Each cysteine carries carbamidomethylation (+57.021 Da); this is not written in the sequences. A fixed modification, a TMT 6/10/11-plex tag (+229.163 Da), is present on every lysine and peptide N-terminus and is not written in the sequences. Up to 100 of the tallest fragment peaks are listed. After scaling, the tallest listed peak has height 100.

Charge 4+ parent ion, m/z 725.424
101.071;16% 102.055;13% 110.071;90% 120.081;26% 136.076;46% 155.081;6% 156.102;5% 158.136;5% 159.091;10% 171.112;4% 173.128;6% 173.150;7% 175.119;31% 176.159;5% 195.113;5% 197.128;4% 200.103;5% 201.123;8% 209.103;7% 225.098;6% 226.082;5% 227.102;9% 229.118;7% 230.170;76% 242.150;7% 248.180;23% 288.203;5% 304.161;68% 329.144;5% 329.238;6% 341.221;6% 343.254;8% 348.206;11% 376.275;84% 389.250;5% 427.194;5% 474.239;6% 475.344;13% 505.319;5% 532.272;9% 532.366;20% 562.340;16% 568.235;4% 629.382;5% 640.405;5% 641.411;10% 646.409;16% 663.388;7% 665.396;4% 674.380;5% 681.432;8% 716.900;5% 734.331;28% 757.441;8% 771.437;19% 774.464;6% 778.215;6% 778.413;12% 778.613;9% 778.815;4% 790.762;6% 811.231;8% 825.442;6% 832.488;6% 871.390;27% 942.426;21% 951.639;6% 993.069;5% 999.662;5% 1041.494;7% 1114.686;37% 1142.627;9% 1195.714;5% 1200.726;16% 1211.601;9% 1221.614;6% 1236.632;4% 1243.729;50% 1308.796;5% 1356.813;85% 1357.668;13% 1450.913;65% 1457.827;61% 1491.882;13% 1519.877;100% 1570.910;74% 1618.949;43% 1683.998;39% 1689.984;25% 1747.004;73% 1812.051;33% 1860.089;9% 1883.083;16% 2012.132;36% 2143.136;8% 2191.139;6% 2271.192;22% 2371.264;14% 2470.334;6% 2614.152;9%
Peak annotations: y1 at 376.275, y2 at 475.344, y3 at 532.366, y4 at 646.409, y5 at 774.464, b6 at 1200.726, b8 at 1457.827, b9 at 1570.910, b10 at 1683.998, b11 at 1812.051, b12 at 1883.083, b13 at 2012.132, y4-NH3 at 629.382, y5-NH3 at 757.441, internal QAE at 329.144, imm. Q at 101.071, imm. E at 102.055, cleaved tag at 230.170
Possible identities: {"EIEELKQELIQAEIQNGVK": "98%"}
Intensity explained: 29%
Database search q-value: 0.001
Source protein: Aminoacyl tRNA synthase complex-interacting multifunctional protein 1 (AIMP1, Q12904)
Residues: 58-76
Precursor neutral mass: 2897.667 Da
Stretches of unproven order: E1-K6, Q7-E8

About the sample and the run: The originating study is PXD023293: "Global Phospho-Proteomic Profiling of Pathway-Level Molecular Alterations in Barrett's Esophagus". The sample material stems from Homo sapiens. Sample details: material: esophageal biopsy; multiplexed: Barrett's esophagus, paired adjacent normal and non-Barrett's control biopsies. Proteolytic enzyme: trypsin. Measured on Q Exactive HF-X. Fragment peaks have been charge-reduced to 1+ wherever their charge could be determined.